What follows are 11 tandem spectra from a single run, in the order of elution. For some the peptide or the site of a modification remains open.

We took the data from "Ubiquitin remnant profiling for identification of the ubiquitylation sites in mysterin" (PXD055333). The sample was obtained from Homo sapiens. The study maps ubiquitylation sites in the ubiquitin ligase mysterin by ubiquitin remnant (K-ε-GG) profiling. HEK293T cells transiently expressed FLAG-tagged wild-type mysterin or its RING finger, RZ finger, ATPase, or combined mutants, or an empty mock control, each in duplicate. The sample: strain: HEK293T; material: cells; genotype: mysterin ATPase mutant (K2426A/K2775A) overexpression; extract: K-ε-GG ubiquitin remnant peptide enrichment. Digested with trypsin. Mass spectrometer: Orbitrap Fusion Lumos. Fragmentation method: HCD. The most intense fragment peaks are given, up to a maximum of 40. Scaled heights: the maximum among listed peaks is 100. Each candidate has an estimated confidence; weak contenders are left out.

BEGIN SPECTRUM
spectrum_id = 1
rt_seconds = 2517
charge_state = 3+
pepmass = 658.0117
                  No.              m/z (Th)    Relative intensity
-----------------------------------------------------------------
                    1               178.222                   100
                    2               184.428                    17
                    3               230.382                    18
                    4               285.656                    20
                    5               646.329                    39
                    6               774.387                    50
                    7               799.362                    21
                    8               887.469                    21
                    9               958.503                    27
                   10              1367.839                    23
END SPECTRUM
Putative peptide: VQK[+114.0429]ASTEGVAIQGQQGTR, uncertain, 60%
Fragment assignments: 646.329 y6 | 774.387 y7 | 887.469 y8 | 958.503 y9

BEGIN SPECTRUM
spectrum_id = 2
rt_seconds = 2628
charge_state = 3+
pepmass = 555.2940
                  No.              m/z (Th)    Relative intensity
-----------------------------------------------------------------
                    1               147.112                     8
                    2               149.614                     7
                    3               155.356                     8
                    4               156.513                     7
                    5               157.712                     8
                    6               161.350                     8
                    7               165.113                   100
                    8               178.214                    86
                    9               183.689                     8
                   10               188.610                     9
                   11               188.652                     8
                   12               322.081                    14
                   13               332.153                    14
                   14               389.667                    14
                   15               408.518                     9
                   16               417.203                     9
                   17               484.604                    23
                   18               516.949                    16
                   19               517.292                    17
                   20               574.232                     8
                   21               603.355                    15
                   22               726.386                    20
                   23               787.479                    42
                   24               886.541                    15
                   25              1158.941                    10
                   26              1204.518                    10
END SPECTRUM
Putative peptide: DPHSGHFVALK[+114.0429]SVR, probable, 90%
Calculated monoisotopic mass: 1662.8590 Da
Fragment assignments: 389.667 b7 2+ | 516.949 y13 3+ | 603.355 y4 | 726.386 y12 2+ | 787.479 y6 | 886.541 y7

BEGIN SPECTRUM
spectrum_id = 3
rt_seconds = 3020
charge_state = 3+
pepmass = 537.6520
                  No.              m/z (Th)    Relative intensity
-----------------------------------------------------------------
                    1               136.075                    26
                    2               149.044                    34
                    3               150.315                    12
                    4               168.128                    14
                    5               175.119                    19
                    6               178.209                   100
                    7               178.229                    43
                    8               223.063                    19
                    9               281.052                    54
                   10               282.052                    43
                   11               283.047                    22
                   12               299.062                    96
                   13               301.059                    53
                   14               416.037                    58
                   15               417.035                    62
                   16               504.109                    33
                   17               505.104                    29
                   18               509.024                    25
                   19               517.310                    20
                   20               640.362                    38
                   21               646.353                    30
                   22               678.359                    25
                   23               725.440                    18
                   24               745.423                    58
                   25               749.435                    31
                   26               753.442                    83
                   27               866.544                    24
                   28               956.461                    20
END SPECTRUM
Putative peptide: IC[+57.0215]RPLLIVEK[+114.0429]QK, uncertain, 60% or IC[+57.0215]RPLLIVEKQK[+114.0429], uncertain, 40%
Fragment assignments (first sequence): 517.310 y3 | 640.362 b5 | 646.353 y4 | 745.423 y5 | 749.435 y11 2+ | 753.442 b6

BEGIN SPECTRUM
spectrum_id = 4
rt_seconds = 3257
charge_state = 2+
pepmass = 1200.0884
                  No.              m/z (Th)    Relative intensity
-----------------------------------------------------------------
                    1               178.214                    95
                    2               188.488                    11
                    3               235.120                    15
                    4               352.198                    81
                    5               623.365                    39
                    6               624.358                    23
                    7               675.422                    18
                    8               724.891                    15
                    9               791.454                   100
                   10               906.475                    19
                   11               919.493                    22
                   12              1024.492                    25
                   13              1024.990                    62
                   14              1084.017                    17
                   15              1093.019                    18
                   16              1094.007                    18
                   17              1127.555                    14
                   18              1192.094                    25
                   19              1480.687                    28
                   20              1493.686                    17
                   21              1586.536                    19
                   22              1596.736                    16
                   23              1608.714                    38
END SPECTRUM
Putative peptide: TLHPLLEDGC[+57.0215]IEDDPAPHK[+114.0429]K, probable, 90%
Calculated monoisotopic mass: 2398.1587 Da
Fragment assignments: 235.120 int(HP) | 352.198 b3 | 623.365 y4 | 675.422 b6 | 791.454 y6 | 906.475 y7 | 919.493 b8 | 1024.492 y17 2+ | 1084.017 y18-H2O 2+ | 1093.019 y18 2+ | 1480.687 y12 | 1493.686 b13 | 1608.714 b14

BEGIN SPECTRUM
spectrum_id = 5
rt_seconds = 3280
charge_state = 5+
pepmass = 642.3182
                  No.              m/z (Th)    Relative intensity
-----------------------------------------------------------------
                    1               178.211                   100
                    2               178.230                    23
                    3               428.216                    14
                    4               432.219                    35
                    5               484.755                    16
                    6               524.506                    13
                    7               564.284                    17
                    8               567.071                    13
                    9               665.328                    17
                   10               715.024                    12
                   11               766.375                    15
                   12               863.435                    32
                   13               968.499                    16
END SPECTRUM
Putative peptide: KTHTC[+57.0215]QVIIENVSK[+114.0429]STSTSEPTTGC[+57.0215]SLK, uncertain, 60%
Fragment assignments: 428.216 b7 2+ | 432.219 y8 2+ | 484.755 b8 2+ | 564.284 y5 | 665.328 y6 | 766.375 y7 | 863.435 y8 | 968.499 b8

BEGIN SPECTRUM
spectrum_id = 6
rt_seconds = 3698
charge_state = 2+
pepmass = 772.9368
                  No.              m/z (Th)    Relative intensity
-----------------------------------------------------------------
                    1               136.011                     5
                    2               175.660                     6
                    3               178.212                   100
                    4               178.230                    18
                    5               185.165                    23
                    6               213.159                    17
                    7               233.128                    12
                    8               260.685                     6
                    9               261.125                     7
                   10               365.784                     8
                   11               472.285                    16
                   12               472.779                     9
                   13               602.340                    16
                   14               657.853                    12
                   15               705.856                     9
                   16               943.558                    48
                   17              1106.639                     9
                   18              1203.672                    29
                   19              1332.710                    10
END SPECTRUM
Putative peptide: VLEPYPSK[+114.0429]LSGLK, favoured, 70% or VLEPYPSKLSGLK[+114.0429], outside chance, 20%
Fragment assignments (first sequence): 185.165 a2 | 213.159 b2 | 233.128 int(PY-CO) | 261.125 int(PY) | 472.285 y8 2+ | 602.340 y10 2+ | 657.853 y11-H2O 2+ | 943.558 y8 | 1106.639 y9 | 1203.672 y10 | 1332.710 y11

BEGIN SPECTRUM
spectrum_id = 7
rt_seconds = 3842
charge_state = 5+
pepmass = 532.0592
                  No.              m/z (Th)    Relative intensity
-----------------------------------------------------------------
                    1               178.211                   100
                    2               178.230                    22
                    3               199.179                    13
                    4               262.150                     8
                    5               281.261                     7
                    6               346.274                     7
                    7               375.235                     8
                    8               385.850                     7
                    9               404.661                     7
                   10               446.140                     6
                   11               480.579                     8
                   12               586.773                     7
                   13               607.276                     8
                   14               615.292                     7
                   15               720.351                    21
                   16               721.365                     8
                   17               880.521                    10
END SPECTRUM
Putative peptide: NGDFHYK[+114.0429]QIPISDHWSQNLSR, uncertain, 60%
Fragment assignments: 262.150 y2 | 375.235 y3 | 480.579 y12 3+ | 615.292 y10 2+ | 720.351 y12 2+

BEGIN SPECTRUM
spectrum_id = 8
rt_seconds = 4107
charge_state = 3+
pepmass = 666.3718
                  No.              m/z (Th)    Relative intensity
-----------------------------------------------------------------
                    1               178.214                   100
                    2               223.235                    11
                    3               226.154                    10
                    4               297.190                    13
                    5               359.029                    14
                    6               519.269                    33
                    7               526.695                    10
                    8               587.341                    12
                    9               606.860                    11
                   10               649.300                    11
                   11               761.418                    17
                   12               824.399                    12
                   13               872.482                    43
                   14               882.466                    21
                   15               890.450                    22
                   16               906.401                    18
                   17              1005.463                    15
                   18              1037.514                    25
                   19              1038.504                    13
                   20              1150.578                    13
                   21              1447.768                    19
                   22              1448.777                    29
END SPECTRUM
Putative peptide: GPVPAKPTVLFEK[+114.0429]MGVGR, probable, 90%
Calculated monoisotopic mass: 1996.0928 Da
Fragment assignments: 226.154 a3 | 297.190 int(PAK) | 519.269 y5 | 872.482 y15 2+ | 890.450 y7 | 1037.514 y8 | 1447.768 y12 | 1448.777 y12 iso1

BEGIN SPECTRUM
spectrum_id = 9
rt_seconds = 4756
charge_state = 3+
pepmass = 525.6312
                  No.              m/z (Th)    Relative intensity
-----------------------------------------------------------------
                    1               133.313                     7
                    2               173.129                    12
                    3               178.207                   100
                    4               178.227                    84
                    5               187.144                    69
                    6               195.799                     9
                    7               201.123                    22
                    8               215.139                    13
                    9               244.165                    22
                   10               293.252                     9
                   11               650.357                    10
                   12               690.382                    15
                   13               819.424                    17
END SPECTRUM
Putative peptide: TLSLVK[+114.0429]ELDAFPK, probable, 90%
Calculated monoisotopic mass: 1573.8716 Da
Fragment assignments: 187.144 a2 | 215.139 b2 | 244.165 y2 | 690.382 y6 | 819.424 y7

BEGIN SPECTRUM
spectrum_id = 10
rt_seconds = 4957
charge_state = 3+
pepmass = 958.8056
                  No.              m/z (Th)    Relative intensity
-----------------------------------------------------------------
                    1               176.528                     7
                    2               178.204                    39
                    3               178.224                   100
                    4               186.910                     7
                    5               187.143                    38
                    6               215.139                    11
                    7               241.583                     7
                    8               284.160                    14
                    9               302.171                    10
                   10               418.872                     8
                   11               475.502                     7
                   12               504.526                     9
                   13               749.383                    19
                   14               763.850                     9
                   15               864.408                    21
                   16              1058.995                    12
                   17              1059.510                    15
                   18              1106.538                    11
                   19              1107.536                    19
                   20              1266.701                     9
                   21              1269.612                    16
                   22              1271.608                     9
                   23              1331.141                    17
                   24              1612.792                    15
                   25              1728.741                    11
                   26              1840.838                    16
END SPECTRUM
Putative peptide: TLSLDEVYLIDSGAQYK[+114.0429]DGTTDVTR, probable, 90%
Calculated monoisotopic mass: 2873.3931 Da
Fragment assignments: 187.143 a2 | 215.139 b2 | 284.160 b3-H2O | 302.171 b3 | 749.383 y7 | 864.408 y8 | 1058.995 y18 2+ | 1106.538 y9 | 1269.612 y10 | 1840.838 y16

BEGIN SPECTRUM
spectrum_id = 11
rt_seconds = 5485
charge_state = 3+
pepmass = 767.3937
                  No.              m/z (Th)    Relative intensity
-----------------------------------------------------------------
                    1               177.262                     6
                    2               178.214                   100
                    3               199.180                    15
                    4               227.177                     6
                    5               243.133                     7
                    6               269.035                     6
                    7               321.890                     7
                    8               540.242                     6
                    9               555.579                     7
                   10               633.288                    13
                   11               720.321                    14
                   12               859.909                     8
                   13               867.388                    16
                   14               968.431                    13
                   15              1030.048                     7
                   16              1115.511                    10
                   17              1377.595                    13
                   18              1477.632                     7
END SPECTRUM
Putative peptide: ILQNIK[+114.0429]VFDFTFSPEEMK, probable, 90%
Calculated monoisotopic mass: 2299.1559 Da
Fragment assignments: 199.180 a2 | 227.177 b2 | 633.288 y5 | 720.321 y6 | 859.909 y13 2+ | 867.388 y7 | 968.431 y8 | 1115.511 y9 | 1377.595 y11